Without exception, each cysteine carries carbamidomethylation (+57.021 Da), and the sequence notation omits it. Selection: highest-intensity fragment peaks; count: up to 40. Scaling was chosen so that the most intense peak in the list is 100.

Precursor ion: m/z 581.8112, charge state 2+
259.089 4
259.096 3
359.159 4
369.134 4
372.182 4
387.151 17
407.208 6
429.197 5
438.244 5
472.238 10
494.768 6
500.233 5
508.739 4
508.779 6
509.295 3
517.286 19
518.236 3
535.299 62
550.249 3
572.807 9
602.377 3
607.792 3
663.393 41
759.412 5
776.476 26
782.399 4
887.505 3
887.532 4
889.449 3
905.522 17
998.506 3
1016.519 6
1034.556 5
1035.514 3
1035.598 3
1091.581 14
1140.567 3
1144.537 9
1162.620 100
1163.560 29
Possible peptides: {"AGEEIKPGPHK": 0.99}
Monoisotopic mass: 1161.6142 Da
Matched intensity: 74%
Bond coverage: 9 of 10
Precursor neutral mass: 1161.608 Da
Peptide ends: one end was not made by the enzyme
Peak identities: 438.244 = y4, 535.299 = y5, 663.393 = y6, 776.476 = y7, 905.522 = y8, 1034.556 = y9, 1091.581 = y10, 387.151 = b4, 500.233 = b5, 782.399 = b8, 1016.519 = b10, 887.505 = y8-18, 508.779 = y9-18(2+), 369.134 = b4-18, 998.506 = b10-18, 472.238 = a5, 572.807 = prec-18(2+), 1162.620 = prec, 429.197 = int(GEEI)

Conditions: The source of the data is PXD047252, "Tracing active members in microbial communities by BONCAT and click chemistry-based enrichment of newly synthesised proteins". The study covers Saccharomyces cerevisiae and Escherichia coli str. K-12 substr. W3110. Sample conditions: extract: newly synthesised protein eluate (amino acid-blocked streptavidin beads). Protease used: trypsin. The experiment used Bruker Daltonics timsTOF series as its mass spectrometer.